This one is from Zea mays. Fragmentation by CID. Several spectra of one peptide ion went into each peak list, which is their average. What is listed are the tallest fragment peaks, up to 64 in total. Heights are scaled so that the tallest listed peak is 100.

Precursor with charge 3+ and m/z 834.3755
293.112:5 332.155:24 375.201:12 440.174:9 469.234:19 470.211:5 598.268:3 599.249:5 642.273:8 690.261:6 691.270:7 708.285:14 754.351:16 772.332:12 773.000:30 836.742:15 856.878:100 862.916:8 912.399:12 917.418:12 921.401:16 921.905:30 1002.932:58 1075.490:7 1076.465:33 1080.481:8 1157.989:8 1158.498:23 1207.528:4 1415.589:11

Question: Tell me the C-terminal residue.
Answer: K, lysine.

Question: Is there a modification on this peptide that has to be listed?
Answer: No, none to report.

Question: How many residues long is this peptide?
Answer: Its length is 21 residues.

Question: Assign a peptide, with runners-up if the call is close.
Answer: VSYFYEPSIGDYYYGQGHPMK, probability 0.99

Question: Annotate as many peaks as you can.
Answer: 856.878 (y15++), 1002.932 (y17++), 1076.465 (y18++), 921.905 (y16++ 13C), 332.155 (b3-H2O), 754.351 (y7), 921.401 (y16++), 375.201 (y3), 912.399 (y16-H2O++), 772.332 (y19+++), 917.418 (y8), 1415.589 (y12), 440.174 (internal FYE), 1080.481 (y9), 1157.989 (y19++), 293.112 (internal YE), 470.211 (internal PSIGD)